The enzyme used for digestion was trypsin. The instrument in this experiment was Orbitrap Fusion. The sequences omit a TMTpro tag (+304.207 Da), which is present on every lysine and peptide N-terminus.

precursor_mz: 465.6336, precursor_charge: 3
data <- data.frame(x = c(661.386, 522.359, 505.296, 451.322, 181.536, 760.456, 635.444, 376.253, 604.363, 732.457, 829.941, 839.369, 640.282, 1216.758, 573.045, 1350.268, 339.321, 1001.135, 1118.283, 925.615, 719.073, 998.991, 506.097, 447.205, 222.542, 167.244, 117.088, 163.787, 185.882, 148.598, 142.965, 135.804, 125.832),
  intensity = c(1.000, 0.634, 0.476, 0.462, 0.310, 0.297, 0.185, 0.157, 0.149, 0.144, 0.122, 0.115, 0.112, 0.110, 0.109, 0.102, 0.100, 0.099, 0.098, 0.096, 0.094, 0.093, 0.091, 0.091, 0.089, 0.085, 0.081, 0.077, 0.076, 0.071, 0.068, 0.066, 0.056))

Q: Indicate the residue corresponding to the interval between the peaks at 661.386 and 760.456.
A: The gap comes to 99.070. The residue that fits is valine (V), residue mass 99.068.

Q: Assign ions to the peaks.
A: 376.253 [b1]; 451.322 [y1]; 505.296 [b2]; 522.359 [y2]; 604.363 [b3]; 635.444 [y3]; 661.386 [b4]; 732.457 [a5]; 760.456 [b5]

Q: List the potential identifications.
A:
1. AEVGVIAK, 99%

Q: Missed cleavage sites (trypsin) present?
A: Zero missed sites.

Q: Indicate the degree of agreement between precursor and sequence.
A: Theory gives m/z 465.6336; the error is then 0.0 ppm.

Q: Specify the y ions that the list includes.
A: y1, y2 and y3.

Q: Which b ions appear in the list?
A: b1, b2, b3, b4 and b5.